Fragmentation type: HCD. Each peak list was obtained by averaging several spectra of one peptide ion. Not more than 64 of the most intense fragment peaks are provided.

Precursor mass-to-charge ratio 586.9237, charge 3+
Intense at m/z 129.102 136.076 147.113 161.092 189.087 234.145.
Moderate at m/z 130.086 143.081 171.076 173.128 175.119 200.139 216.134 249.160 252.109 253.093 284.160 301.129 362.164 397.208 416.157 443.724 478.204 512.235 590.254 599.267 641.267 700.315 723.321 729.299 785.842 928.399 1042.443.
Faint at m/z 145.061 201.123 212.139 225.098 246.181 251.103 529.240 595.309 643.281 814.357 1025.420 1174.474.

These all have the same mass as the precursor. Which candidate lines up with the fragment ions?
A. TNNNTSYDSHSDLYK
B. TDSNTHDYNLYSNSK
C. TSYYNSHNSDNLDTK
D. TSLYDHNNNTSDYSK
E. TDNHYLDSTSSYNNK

D, i.e. TSLYDHNNNTSDYSK. Matched fragment ions of the b and y series: 2 for A, 2 for B, 3 for C, 13 for D and 1 for E.

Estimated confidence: 99%
Assigned peaks: y1-H2O (129.102), y1-NH3 (130.086), immonium Y (136.076), y1 (147.113), a2 (161.092), b2-H2O (171.076), internal SL-CO (173.128), b2 (189.087), internal SL (201.123), y2-H2O (216.134), internal DH-CO (225.098), y2 (234.145), internal YS (251.103), internal HN (252.109), internal DH (253.093), b3-H2O (284.160), y3 (397.208), internal YDH (416.157), y4 (512.235), internal LYDH (529.240), y10++ (590.254), y5 (599.267), y6 (700.315), y12++ (729.299), y13++ (785.842), y7 (814.357), y8 (928.399), y9-NH3 (1025.420), y9 (1042.443)